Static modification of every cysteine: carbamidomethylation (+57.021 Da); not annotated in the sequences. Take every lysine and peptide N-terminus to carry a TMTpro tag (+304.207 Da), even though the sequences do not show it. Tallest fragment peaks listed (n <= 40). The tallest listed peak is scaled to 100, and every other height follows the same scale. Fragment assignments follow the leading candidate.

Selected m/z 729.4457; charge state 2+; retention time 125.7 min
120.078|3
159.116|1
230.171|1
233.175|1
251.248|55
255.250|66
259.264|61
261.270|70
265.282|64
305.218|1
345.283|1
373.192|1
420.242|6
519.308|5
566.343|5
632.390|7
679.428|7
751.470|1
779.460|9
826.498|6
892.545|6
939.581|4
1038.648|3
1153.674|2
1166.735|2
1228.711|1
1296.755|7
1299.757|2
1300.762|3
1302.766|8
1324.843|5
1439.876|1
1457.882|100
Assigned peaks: F immonium 120.078; b1 420.242; b2 519.308; y2 566.343; b3 632.390; y3 679.428; a4 751.470; b4 779.460; y4 826.498; b5 892.545; y5 939.581; y6 1038.648; b6 1324.843; precursor 1457.882
Best match: DVLFLKD
Reliability: 90%
Chemical formula: C56[13C]14H114N10[15N]4O18; Calculated mass: 1456.8787 Da; Precursor mass error: -1.2 ppm; Explained intensity: 32%; Bonds covered: 6 of 6; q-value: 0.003

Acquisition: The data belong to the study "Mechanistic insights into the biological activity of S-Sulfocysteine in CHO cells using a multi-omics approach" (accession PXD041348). Sample organism: Cricetulus griseus. Sample conditions: run type: fraction series; strain: CHO-K1 GS; material: cells; extract: tryptic peptides, high pH reversed-phase fraction; fraction: fraction 3. The digestion used trypsin. Tandem mass spectra were obtained on timsTOF Pro.